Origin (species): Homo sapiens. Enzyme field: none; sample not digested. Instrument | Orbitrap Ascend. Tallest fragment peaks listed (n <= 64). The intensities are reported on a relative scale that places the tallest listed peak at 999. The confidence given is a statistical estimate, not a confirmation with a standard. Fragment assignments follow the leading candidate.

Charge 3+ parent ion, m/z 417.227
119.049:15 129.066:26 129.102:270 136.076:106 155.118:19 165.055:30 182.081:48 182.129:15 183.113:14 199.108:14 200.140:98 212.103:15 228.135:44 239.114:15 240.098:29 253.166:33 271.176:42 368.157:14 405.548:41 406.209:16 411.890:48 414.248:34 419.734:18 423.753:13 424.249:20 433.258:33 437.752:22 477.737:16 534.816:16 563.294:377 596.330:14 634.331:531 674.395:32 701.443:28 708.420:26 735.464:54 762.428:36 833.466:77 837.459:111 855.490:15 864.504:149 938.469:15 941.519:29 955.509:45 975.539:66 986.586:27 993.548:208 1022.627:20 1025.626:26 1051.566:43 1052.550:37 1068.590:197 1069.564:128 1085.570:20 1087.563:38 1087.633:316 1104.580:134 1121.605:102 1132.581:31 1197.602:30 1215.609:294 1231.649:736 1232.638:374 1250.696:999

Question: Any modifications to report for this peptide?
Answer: No.

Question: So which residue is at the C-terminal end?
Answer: Tyrosine, Y.

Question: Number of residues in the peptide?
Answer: 9 residues in total.

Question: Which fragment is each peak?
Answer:
182.081: y1 +Y
735.464: y5
864.504: y6 +E
993.548: y7 +E
1121.605: y8 +Q
955.509: b7
1068.590: b8 +L
433.258: y3-H2O
423.753: y6-H2O++
975.539: y7-H2O
1104.580: y8-NH3
239.114: b2-H2O
240.098: b2-NH3
368.157: b3-H2O
1051.566: b8-NH3
136.076: Imm-Y

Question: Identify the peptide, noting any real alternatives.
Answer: {"QQEERKRLY": "99%"}

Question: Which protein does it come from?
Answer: E3 ubiquitin-protein ligase RNF25 (RNF25, Q96BH1), residues 234 to 242.

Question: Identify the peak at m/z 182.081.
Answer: The ion y1 accounts for m/z 182.081: the last residue (Y), charge 1+.